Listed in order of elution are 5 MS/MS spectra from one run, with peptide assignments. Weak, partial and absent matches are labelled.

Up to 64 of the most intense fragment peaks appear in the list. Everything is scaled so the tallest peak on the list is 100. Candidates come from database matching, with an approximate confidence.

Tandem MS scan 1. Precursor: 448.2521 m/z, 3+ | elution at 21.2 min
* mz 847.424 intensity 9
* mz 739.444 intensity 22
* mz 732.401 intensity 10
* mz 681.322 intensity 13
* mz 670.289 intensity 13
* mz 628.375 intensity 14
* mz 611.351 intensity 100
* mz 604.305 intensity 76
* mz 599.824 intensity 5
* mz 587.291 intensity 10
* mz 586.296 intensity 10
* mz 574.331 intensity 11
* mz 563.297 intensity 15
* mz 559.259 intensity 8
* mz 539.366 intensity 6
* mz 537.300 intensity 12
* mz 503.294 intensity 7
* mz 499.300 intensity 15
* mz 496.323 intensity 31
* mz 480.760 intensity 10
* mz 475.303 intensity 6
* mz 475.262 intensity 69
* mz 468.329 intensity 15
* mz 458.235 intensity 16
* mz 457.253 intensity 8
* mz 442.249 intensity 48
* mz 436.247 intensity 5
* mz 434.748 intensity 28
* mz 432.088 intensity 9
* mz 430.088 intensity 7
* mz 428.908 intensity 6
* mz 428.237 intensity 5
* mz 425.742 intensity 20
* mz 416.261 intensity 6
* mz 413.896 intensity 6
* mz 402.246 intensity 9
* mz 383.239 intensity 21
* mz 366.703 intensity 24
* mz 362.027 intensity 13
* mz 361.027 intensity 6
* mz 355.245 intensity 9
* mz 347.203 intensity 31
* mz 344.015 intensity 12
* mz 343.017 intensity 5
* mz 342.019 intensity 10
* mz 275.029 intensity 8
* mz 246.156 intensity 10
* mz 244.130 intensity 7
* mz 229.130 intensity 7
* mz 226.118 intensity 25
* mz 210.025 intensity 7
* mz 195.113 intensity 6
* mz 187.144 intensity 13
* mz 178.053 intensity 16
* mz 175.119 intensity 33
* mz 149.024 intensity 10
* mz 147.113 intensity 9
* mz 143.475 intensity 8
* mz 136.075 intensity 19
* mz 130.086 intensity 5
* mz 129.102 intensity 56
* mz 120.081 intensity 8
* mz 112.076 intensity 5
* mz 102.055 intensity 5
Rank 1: (ac)-RALLDKEQTAR [0.85]
Cleavages seen: 9 of 10
Matched peaks:
* mz 847.424 intensity 9 y7
* mz 739.444 intensity 22 b6
* mz 732.401 intensity 10 y6
* mz 681.322 intensity 13 ?
* mz 670.289 intensity 13 ?
* mz 628.375 intensity 14 ?
* mz 611.351 intensity 100 b5
* mz 604.305 intensity 76 y5
* mz 599.824 intensity 5 ?
* mz 587.291 intensity 10 ?
* mz 586.296 intensity 10 y5-18
* mz 574.331 intensity 11 ?
* mz 563.297 intensity 15 ?
* mz 559.259 intensity 8 ?
* mz 539.366 intensity 6 ?
* mz 537.300 intensity 12 y9^2
* mz 503.294 intensity 7 ?
* mz 499.300 intensity 15 ?
* mz 496.323 intensity 31 b4
* mz 480.760 intensity 10 y8^2
* mz 475.303 intensity 6 ?
* mz 475.262 intensity 69 y4
* mz 468.329 intensity 15 a4
* mz 458.235 intensity 16 y4-17
* mz 457.253 intensity 8 y4-18
* mz 442.249 intensity 48 prec-18^3
* mz 436.247 intensity 5 ?
* mz 434.748 intensity 28 b7^2
* mz 432.088 intensity 9 ?
* mz 430.088 intensity 7 ?
* mz 428.908 intensity 6 ?
* mz 428.237 intensity 5 ?
* mz 425.742 intensity 20 b7-18^2
* mz 416.261 intensity 6 ?
* mz 413.896 intensity 6 ?
* mz 402.246 intensity 9 ?
* mz 383.239 intensity 21 b3
* mz 366.703 intensity 24 y6^2
* mz 362.027 intensity 13 ?
* mz 361.027 intensity 6 ?
* mz 355.245 intensity 9 a3
* mz 347.203 intensity 31 y3
* mz 344.015 intensity 12 ?
* mz 343.017 intensity 5 ?
* mz 342.019 intensity 10 ?
* mz 275.029 intensity 8 ?
* mz 246.156 intensity 10 y2
* mz 244.130 intensity 7 int DK
* mz 229.130 intensity 7 y2-17
* mz 226.118 intensity 25 ?
* mz 210.025 intensity 7 ?
* mz 195.113 intensity 6 ?
* mz 187.144 intensity 13 ?
* mz 178.053 intensity 16 ?
* mz 175.119 intensity 33 y1
* mz 149.024 intensity 10 ?
* mz 147.113 intensity 9 ?
* mz 143.475 intensity 8 ?
* mz 136.075 intensity 19 ?
* mz 130.086 intensity 5 ?
* mz 129.102 intensity 56 ?
* mz 120.081 intensity 8 ?
* mz 112.076 intensity 5 ?
* mz 102.055 intensity 5 E immonium

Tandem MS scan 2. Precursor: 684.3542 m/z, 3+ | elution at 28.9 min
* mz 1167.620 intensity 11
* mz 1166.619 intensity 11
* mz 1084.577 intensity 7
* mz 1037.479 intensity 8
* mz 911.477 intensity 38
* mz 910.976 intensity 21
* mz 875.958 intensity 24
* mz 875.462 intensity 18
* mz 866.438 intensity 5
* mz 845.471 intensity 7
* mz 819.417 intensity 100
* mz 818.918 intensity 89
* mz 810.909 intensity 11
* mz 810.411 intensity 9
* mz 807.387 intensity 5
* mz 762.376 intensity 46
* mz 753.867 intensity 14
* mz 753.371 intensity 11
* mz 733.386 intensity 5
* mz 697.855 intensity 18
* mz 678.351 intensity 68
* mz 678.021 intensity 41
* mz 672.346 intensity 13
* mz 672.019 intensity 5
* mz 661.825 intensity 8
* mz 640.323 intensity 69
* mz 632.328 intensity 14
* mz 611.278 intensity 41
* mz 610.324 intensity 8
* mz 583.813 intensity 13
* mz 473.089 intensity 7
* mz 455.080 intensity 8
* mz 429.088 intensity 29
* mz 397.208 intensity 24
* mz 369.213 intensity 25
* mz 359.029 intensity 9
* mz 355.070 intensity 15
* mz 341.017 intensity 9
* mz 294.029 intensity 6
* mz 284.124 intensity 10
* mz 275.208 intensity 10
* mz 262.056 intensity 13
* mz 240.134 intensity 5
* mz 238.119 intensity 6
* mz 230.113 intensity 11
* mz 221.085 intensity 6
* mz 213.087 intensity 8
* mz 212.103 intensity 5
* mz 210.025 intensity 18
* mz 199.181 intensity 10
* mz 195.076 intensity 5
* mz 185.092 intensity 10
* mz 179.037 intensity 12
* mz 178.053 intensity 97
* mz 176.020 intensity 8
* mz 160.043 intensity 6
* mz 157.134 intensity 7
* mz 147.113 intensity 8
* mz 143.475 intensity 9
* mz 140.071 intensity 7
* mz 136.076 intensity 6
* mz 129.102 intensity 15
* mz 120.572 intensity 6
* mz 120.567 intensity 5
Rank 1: QTAIIENNPSHLEQAEKK with an M+1 precursor [0.90]
Cleavages seen: 9 of 17
Matched peaks:
* mz 1167.620 intensity 11 y10 isotope
* mz 1166.619 intensity 11 y10
* mz 1084.577 intensity 7 ?
* mz 1037.479 intensity 8 ?
* mz 911.477 intensity 38 y16^2 isotope
* mz 910.976 intensity 21 y16^2
* mz 875.958 intensity 24 y15^2 isotope
* mz 875.462 intensity 18 y15^2
* mz 866.438 intensity 5 b8-18
* mz 845.471 intensity 7 y7
* mz 819.417 intensity 100 y14^2 isotope
* mz 818.918 intensity 89 y14^2
* mz 810.909 intensity 11 y14-17^2 isotope
* mz 810.411 intensity 9 y14-17^2
* mz 807.387 intensity 5 ?
* mz 762.376 intensity 46 y13^2
* mz 753.867 intensity 14 y13-17^2
* mz 753.371 intensity 11 b7-17
* mz 733.386 intensity 5 ?
* mz 697.855 intensity 18 y12^2
* mz 678.351 intensity 68 prec-17^3
* mz 678.021 intensity 41 prec-18^3
* mz 672.346 intensity 13 ?
* mz 672.019 intensity 5 ?
* mz 661.825 intensity 8 ?
* mz 640.323 intensity 69 ?
* mz 632.328 intensity 14 ?
* mz 611.278 intensity 41 ?
* mz 610.324 intensity 8 ?
* mz 583.813 intensity 13 y10^2
* mz 473.089 intensity 7 ?
* mz 455.080 intensity 8 ?
* mz 429.088 intensity 29 ?
* mz 397.208 intensity 24 b4-17
* mz 369.213 intensity 25 ?
* mz 359.029 intensity 9 ?
* mz 355.070 intensity 15 ?
* mz 341.017 intensity 9 ?
* mz 294.029 intensity 6 ?
* mz 284.124 intensity 10 b3-17
* mz 275.208 intensity 10 y2
* mz 262.056 intensity 13 ?
* mz 240.134 intensity 5 ?
* mz 238.119 intensity 6 ?
* mz 230.113 intensity 11 b2
* mz 221.085 intensity 6 ?
* mz 213.087 intensity 8 b2-17
* mz 212.103 intensity 5 b2-18
* mz 210.025 intensity 18 ?
* mz 199.181 intensity 10 ?
* mz 195.076 intensity 5 ?
* mz 185.092 intensity 10 ?
* mz 179.037 intensity 12 ?
* mz 178.053 intensity 97 ?
* mz 176.020 intensity 8 ?
* mz 160.043 intensity 6 ?
* mz 157.134 intensity 7 ?
* mz 147.113 intensity 8 y1
* mz 143.475 intensity 9 ?
* mz 140.071 intensity 7 ?
* mz 136.076 intensity 6 ?
* mz 129.102 intensity 15 y1-18
* mz 120.572 intensity 6 ?
* mz 120.567 intensity 5 ?

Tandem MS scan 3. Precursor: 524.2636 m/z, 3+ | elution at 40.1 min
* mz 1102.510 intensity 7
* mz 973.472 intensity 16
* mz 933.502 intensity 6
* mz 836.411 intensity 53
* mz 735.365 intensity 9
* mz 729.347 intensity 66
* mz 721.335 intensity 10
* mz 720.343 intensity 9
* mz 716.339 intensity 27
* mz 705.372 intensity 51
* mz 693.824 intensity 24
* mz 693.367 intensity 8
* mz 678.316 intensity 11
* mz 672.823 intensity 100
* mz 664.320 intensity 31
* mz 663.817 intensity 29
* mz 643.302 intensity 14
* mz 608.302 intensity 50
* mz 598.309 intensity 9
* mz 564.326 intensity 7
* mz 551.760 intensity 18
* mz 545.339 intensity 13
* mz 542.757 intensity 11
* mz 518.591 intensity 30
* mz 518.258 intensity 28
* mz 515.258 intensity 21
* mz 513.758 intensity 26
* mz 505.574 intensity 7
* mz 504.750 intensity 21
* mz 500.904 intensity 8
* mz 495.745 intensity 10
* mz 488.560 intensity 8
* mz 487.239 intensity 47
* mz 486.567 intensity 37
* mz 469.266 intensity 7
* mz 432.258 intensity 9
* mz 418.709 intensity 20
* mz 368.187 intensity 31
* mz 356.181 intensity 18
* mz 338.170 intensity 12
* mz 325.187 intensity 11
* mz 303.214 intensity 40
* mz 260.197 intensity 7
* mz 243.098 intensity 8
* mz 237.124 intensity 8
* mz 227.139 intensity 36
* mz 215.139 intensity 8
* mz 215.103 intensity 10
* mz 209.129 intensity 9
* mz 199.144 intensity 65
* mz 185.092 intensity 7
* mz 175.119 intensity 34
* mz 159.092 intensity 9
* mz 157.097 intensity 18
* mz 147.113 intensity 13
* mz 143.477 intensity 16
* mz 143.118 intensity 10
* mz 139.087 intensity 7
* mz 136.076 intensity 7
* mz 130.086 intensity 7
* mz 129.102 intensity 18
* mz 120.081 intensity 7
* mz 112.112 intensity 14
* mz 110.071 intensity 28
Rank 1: (+26)-LSELEHMC(cam)LEKR [0.80]
Matched peaks:
* mz 1102.510 intensity 7 y8
* mz 973.472 intensity 16 y7
* mz 933.502 intensity 6 ?
* mz 836.411 intensity 53 y6
* mz 735.365 intensity 9 b6
* mz 729.347 intensity 66 ?
* mz 721.335 intensity 10 ?
* mz 720.343 intensity 9 ?
* mz 716.339 intensity 27 y11^2
* mz 705.372 intensity 51 y5
* mz 693.824 intensity 24 ?
* mz 693.367 intensity 8 ?
* mz 678.316 intensity 11 ?
* mz 672.823 intensity 100 y10^2
* mz 664.320 intensity 31 y10-18^2 isotope
* mz 663.817 intensity 29 y10-18^2
* mz 643.302 intensity 14 ?
* mz 608.302 intensity 50 y9^2
* mz 598.309 intensity 9 b5
* mz 564.326 intensity 7 ?
* mz 551.760 intensity 18 y8^2
* mz 545.339 intensity 13 y4
* mz 542.757 intensity 11 y8-18^2
* mz 518.591 intensity 30 prec-17^3
* mz 518.258 intensity 28 prec-18^3
* mz 515.258 intensity 21 ?
* mz 513.758 intensity 26 ?
* mz 505.574 intensity 7 ?
* mz 504.750 intensity 21 ?
* mz 500.904 intensity 8 ?
* mz 495.745 intensity 10 ?
* mz 488.560 intensity 8 ?
* mz 487.239 intensity 47 y7^2
* mz 486.567 intensity 37 ?
* mz 469.266 intensity 7 b4
* mz 432.258 intensity 9 y3
* mz 418.709 intensity 20 y6^2
* mz 368.187 intensity 31 b6^2
* mz 356.181 intensity 18 b3
* mz 338.170 intensity 12 b3-18
* mz 325.187 intensity 11 ?
* mz 303.214 intensity 40 y2
* mz 260.197 intensity 7 ?
* mz 243.098 intensity 8 ?
* mz 237.124 intensity 8 ?
* mz 227.139 intensity 36 b2
* mz 215.139 intensity 8 ?
* mz 215.103 intensity 10 ?
* mz 209.129 intensity 9 b2-18
* mz 199.144 intensity 65 a2
* mz 185.092 intensity 7 ?
* mz 175.119 intensity 34 y1
* mz 159.092 intensity 9 ?
* mz 157.097 intensity 18 ?
* mz 147.113 intensity 13 ?
* mz 143.477 intensity 16 ?
* mz 143.118 intensity 10 ?
* mz 139.087 intensity 7 ?
* mz 136.076 intensity 7 ?
* mz 130.086 intensity 7 ?
* mz 129.102 intensity 18 ?
* mz 120.081 intensity 7 ?
* mz 112.112 intensity 14 a1
* mz 110.071 intensity 28 H immonium

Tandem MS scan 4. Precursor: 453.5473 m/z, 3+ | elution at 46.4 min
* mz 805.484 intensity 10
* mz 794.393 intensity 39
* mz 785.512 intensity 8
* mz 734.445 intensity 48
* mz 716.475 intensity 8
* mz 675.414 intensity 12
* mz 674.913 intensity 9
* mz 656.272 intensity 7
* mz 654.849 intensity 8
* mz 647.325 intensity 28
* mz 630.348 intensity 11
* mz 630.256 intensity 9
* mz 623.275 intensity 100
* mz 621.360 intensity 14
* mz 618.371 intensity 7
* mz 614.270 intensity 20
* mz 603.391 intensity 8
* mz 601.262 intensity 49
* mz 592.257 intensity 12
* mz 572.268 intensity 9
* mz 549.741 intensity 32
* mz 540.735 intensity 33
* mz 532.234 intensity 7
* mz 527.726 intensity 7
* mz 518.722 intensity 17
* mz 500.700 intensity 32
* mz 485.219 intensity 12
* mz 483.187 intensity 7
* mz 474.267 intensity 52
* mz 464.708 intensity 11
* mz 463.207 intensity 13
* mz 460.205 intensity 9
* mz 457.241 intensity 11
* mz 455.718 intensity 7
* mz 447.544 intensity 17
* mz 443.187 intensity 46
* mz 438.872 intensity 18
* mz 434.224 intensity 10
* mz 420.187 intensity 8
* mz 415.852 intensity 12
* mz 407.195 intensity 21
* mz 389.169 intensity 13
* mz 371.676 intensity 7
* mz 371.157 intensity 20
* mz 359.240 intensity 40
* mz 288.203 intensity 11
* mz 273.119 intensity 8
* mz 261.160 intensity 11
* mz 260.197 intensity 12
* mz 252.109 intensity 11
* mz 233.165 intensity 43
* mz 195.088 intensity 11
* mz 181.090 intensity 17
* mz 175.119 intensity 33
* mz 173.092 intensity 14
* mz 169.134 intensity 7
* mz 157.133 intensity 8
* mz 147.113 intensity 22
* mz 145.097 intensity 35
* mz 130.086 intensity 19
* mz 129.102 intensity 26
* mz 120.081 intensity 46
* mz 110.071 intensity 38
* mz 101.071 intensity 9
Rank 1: LFEITGADDAIR with a calcium ion in place of two protons (+37.947 Da) (unlocalised) [0.90]
Matched peaks:
* mz 805.484 intensity 10 ?
* mz 794.393 intensity 39 ?
* mz 785.512 intensity 8 ?
* mz 734.445 intensity 48 ?
* mz 716.475 intensity 8 ?
* mz 675.414 intensity 12 ?
* mz 674.913 intensity 9 ?
* mz 656.272 intensity 7 ?
* mz 654.849 intensity 8 ?
* mz 647.325 intensity 28 ?
* mz 630.348 intensity 11 ?
* mz 630.256 intensity 9 ?
* mz 623.275 intensity 100 y11^2
* mz 621.360 intensity 14 ?
* mz 618.371 intensity 7 ?
* mz 614.270 intensity 20 y11-18^2
* mz 603.391 intensity 8 ?
* mz 601.262 intensity 49 ?
* mz 592.257 intensity 12 ?
* mz 572.268 intensity 9 ?
* mz 549.741 intensity 32 y10^2
* mz 540.735 intensity 33 y10-18^2
* mz 532.234 intensity 7 ?
* mz 527.726 intensity 7 ?
* mz 518.722 intensity 17 ?
* mz 500.700 intensity 32 ?
* mz 485.219 intensity 12 y9^2
* mz 483.187 intensity 7 ?
* mz 474.267 intensity 52 y4
* mz 464.708 intensity 11 ?
* mz 463.207 intensity 13 ?
* mz 460.205 intensity 9 ?
* mz 457.241 intensity 11 y4-17
* mz 455.718 intensity 7 ?
* mz 447.544 intensity 17 prec-18^3
* mz 443.187 intensity 46 ?
* mz 438.872 intensity 18 ?
* mz 434.224 intensity 10 ?
* mz 420.187 intensity 8 ?
* mz 415.852 intensity 12 y11^3
* mz 407.195 intensity 21 ?
* mz 389.169 intensity 13 ?
* mz 371.676 intensity 7 ?
* mz 371.157 intensity 20 ?
* mz 359.240 intensity 40 y3
* mz 288.203 intensity 11 y2
* mz 273.119 intensity 8 ?
* mz 261.160 intensity 11 b2
* mz 260.197 intensity 12 ?
* mz 252.109 intensity 11 ?
* mz 233.165 intensity 43 a2
* mz 195.088 intensity 11 ?
* mz 181.090 intensity 17 ?
* mz 175.119 intensity 33 y1
* mz 173.092 intensity 14 ?
* mz 169.134 intensity 7 ?
* mz 157.133 intensity 8 ?
* mz 147.113 intensity 22 ?
* mz 145.097 intensity 35 ?
* mz 130.086 intensity 19 ?
* mz 129.102 intensity 26 ?
* mz 120.081 intensity 46 F immonium
* mz 110.071 intensity 38 ?
* mz 101.071 intensity 9 ?

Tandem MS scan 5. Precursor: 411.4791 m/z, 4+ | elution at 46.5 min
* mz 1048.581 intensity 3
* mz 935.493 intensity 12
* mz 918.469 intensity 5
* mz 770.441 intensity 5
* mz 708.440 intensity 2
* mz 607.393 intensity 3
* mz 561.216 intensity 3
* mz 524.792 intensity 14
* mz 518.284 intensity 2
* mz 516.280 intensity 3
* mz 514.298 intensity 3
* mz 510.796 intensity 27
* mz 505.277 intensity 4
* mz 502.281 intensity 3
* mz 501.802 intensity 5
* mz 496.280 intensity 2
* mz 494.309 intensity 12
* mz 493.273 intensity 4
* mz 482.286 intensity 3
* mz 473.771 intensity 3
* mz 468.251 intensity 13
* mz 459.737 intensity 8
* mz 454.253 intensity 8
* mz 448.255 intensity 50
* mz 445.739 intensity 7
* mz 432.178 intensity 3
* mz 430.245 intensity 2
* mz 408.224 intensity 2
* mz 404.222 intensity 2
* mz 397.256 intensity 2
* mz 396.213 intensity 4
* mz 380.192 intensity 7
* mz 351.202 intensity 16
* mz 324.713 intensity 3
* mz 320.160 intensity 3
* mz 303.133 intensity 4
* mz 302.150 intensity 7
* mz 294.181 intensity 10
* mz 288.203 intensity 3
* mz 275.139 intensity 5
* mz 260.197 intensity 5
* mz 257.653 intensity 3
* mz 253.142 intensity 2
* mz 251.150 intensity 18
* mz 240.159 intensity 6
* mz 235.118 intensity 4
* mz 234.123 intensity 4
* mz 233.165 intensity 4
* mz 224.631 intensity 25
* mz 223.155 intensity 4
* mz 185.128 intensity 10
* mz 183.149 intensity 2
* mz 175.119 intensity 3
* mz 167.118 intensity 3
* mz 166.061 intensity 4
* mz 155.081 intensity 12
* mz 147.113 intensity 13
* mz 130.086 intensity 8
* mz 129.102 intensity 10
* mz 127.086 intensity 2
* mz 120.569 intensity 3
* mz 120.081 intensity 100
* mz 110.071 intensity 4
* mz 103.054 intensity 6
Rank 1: LHELK(cam)EAGLFPGFK [0.55]; LHELKE(cam)AGLFPGFK [0.20]
The peaks do not settle the modification site.
Matched peaks, taking the likeliest candidate:
* mz 1048.581 intensity 3 b9
* mz 935.493 intensity 12 b8
* mz 918.469 intensity 5 b8-17
* mz 770.441 intensity 5 ?
* mz 708.440 intensity 2 ?
* mz 607.393 intensity 3 ?
* mz 561.216 intensity 3 ?
* mz 524.792 intensity 14 b9^2
* mz 518.284 intensity 2 ?
* mz 516.280 intensity 3 b9-17^2
* mz 514.298 intensity 3 ?
* mz 510.796 intensity 27 ?
* mz 505.277 intensity 4 ?
* mz 502.281 intensity 3 ?
* mz 501.802 intensity 5 ?
* mz 496.280 intensity 2 ?
* mz 494.309 intensity 12 ?
* mz 493.273 intensity 4 b4
* mz 482.286 intensity 3 ?
* mz 473.771 intensity 3 ?
* mz 468.251 intensity 13 b8^2
* mz 459.737 intensity 8 b8-17^2
* mz 454.253 intensity 8 ?
* mz 448.255 intensity 50 y4
* mz 445.739 intensity 7 ?
* mz 432.178 intensity 3 ?
* mz 430.245 intensity 2 y4-18
* mz 408.224 intensity 2 ?
* mz 404.222 intensity 2 b6^2
* mz 397.256 intensity 2 ?
* mz 396.213 intensity 4 ?
* mz 380.192 intensity 7 b3
* mz 351.202 intensity 16 y3
* mz 324.713 intensity 3 ?
* mz 320.160 intensity 3 ?
* mz 303.133 intensity 4 ?
* mz 302.150 intensity 7 int FPG
* mz 294.181 intensity 10 y2
* mz 288.203 intensity 3 ?
* mz 275.139 intensity 5 ?
* mz 260.197 intensity 5 ?
* mz 257.653 intensity 3 ?
* mz 253.142 intensity 2 ?
* mz 251.150 intensity 18 b2
* mz 240.159 intensity 6 ?
* mz 235.118 intensity 4 ?
* mz 234.123 intensity 4 ?
* mz 233.165 intensity 4 ?
* mz 224.631 intensity 25 y4^2
* mz 223.155 intensity 4 a2
* mz 185.128 intensity 10 ?
* mz 183.149 intensity 2 ?
* mz 175.119 intensity 3 ?
* mz 167.118 intensity 3 ?
* mz 166.061 intensity 4 ?
* mz 155.081 intensity 12 int PG
* mz 147.113 intensity 13 y1
* mz 130.086 intensity 8 y1-17
* mz 129.102 intensity 10 y1-18
* mz 127.086 intensity 2 int PG-28
* mz 120.569 intensity 3 ?
* mz 120.081 intensity 100 F immonium
* mz 110.071 intensity 4 H immonium
* mz 103.054 intensity 6 ?

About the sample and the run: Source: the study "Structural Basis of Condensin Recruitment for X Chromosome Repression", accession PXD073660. Species sampled: Caenorhabditis elegans. Sample conditions: treatment: BS3 cross-linking; dose: 0.5 mM BS3; extract: in-gel trypsin digest of cross-linked bands. Proteolysis: trypsin. Acquired on Orbitrap Ascend.